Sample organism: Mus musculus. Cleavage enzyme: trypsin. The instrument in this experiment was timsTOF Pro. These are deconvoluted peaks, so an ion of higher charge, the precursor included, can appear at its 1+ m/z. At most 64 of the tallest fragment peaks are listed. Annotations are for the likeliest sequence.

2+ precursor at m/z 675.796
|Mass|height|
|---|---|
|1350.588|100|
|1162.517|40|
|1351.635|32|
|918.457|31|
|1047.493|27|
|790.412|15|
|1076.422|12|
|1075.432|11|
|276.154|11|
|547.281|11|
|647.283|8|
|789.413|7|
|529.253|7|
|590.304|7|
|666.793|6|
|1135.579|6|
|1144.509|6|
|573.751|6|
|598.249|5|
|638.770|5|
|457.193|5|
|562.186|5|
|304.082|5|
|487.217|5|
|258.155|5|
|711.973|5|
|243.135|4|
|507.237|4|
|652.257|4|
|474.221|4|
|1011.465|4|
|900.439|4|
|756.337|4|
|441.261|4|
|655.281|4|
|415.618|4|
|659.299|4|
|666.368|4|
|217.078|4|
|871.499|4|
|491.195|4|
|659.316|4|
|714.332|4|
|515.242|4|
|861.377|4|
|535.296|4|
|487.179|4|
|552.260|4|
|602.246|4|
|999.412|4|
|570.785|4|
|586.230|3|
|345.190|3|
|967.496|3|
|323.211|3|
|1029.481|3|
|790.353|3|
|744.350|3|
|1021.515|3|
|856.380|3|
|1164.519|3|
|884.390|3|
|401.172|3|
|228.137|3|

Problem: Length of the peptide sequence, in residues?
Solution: 11 amino acid residues.

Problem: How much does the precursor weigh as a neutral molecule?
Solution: M = (m/z − 1.00728) × 2 = 1349.577 Da.

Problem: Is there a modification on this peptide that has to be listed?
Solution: Nope.

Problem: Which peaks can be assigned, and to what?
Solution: 276.154 y2 +EK | 547.281 y4 +RD | 789.413 y6 +LE | 918.457 y7 +E | 1047.493 y8 +E | 1162.517 y9 +D | 647.283 y10++ +M | 562.186 b5 | 1075.432 b9 | 659.299 y5-NH3 | 900.439 y7-H2O | 1029.481 y8-H2O | 515.242 y8-H2O++ | 1144.509 y9-H2O | 638.770 y10-NH3++ | 666.793 precursor-H2O++ | 1350.588 precursor

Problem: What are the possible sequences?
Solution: GMDEELERDEK
Assignment confidence: 99%

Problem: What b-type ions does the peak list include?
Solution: b5 and b9.

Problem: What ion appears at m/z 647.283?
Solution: m/z 647.283 is identified as y10++, representing the last 10 residues (MDEELERDEK), charge 2+.

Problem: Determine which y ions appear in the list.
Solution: y2, y4, y6, y7, y8, y9 and y10.

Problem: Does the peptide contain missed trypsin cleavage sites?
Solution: 1, located after R8.